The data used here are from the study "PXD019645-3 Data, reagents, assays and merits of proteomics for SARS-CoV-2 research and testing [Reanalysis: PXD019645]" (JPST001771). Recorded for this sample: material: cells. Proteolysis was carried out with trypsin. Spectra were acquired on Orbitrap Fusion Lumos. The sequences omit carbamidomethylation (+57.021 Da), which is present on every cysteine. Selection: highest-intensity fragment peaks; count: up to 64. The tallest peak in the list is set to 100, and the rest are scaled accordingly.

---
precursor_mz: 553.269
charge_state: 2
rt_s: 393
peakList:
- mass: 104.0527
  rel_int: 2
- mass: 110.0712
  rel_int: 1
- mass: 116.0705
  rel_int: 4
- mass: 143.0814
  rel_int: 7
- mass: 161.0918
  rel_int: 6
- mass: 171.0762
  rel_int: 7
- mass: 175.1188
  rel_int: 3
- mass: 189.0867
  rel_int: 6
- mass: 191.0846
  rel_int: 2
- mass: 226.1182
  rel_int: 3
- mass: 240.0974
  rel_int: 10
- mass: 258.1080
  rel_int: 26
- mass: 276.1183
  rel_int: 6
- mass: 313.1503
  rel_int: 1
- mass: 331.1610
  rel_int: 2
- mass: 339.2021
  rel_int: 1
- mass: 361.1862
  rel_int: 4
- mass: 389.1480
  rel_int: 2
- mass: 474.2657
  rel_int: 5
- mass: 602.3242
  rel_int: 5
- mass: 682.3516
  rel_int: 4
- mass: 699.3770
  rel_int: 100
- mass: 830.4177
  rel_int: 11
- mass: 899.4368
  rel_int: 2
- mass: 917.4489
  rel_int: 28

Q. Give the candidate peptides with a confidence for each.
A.
* STSMPQLGER (confidence 0.99)

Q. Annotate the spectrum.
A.
  175.1188 y1
  361.1862 y3
  474.2657 y4
  602.3242 y5
  699.3770 y6
  830.4177 y7
  917.4489 y8
  189.0867 b2
  276.1183 b3
  682.3516 y6-NH3
  899.4368 y8-H2O
  171.0762 b2-H2O
  258.1080 b3-H2O
  389.1480 b4-H2O
  161.0918 a2
  226.1182 internal PQ
  339.2021 internal PQL
  104.0527 immonium M

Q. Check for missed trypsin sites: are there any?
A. No missed sites.